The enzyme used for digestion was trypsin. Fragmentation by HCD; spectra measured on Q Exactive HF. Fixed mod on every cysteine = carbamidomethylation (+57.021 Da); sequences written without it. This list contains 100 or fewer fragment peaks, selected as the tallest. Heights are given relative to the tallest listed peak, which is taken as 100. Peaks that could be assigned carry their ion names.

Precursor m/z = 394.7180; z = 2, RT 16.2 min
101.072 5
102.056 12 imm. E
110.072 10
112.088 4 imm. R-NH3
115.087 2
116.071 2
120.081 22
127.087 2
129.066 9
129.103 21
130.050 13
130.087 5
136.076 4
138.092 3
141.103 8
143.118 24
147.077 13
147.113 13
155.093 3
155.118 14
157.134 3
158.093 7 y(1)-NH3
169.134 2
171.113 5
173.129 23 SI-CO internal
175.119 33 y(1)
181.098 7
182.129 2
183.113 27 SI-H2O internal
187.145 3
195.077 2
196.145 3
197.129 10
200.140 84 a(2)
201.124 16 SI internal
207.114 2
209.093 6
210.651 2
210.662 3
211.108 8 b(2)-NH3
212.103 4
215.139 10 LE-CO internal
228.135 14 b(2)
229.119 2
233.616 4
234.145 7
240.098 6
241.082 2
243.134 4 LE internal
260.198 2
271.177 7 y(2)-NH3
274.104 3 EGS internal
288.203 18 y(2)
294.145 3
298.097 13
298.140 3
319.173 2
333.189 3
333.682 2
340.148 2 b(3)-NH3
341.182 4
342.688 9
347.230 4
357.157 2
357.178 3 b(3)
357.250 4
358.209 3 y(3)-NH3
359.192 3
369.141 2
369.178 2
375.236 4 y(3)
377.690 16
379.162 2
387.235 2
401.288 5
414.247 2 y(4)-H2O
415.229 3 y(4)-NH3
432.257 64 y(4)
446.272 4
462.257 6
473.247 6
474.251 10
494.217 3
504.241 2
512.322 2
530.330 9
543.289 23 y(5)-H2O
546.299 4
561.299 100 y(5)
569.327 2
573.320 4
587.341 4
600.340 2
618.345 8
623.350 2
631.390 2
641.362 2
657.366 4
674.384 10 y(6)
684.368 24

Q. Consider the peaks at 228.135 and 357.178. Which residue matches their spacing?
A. The step is 129.043; glutamate (E) has residue mass 129.043 and matches it.

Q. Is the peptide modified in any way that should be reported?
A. No, none to report.

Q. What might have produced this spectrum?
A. NLEGSIR (secure)